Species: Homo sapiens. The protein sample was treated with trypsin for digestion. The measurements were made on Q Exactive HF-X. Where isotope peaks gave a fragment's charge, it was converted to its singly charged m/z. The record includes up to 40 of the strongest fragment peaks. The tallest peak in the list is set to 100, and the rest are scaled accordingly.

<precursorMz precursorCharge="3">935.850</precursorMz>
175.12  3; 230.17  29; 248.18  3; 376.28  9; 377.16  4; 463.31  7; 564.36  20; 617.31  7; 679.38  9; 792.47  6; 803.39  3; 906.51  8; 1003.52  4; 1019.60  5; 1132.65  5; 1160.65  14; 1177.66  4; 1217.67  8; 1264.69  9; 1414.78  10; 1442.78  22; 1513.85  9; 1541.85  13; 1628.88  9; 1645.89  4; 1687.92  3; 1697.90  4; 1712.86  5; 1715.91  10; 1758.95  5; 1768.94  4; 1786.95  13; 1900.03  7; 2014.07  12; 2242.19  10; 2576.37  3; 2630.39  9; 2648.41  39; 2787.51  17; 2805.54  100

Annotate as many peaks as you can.
376.28 is y1 +K(tmt) | 463.31 is y2 +S | 564.36 is y3 +T | 679.38 is y4 +D | 792.47 is y5 +L | 906.51 is y6 +N | 1019.60 is y7 +L | 1177.66 is y9 +SA | 1264.69 is y10 +S | 1645.89 is y14 | 617.31 is b5 | 803.39 is b6 +W | 1160.65 is b7 +K(tmt) | 1217.67 is b8 +G | 1442.78 is b10 +PQ | 1541.85 is b11 +V | 1628.88 is b12 +S | 1715.91 is b13 +S | 1786.95 is b14 +A | 1900.03 is b15 +L | 2014.07 is b16 +N | 2242.19 is b18 +LD | 1697.90 is b13-H2O | 1768.94 is b14-H2O | 1132.65 is a7 | 1414.78 is a10 | 1513.85 is a11 | 1687.92 is a13 | 1758.95 is a14 | 2805.54 is parent | 230.17 is cleaved tag

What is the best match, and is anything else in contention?
(tmt)-GSGGEWK(tmt)GPQVSSALNLDTSK(tmt) (confident)